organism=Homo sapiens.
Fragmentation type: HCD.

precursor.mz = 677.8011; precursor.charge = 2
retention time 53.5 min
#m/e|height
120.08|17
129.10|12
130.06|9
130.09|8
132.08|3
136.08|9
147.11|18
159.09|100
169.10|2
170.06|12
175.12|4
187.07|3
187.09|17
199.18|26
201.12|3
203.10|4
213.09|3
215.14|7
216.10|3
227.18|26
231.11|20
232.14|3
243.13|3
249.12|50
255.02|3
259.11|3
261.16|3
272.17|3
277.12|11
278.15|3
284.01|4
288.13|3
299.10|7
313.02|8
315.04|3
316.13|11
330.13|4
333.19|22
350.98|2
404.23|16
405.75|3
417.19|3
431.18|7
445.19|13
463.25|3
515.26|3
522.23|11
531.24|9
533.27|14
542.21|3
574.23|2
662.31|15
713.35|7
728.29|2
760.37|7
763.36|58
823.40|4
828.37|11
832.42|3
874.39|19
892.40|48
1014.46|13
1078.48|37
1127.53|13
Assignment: EFWETEEAWK - 0.99
Mods: none
Formula: C64H83N13O20
Error: -0.1 ppm
Intensity explained: 64%
Bonds covered: 8 of 9
Neutral mass: 1353.588 Da
Order taken from the database: E1-F2
Labelled peaks:
120.08: Imm-F
129.10: y1-H2O
130.09: y1-NH3
147.11: y1
159.09: Imm-W
249.12: a2
259.11: b2-H2O
277.12: b2
288.13: internal WE-CO
316.13: internal WE
330.13: internal EEA
333.19: y2
404.23: y3
431.18: internal TEEA
445.19: b3-H2O
515.26: y4-H2O
531.24: y8-NH3^2
533.27: y4
574.23: b4-H2O
662.31: y5
763.36: y6
874.39: y7-H2O
892.40: y7
1078.48: y8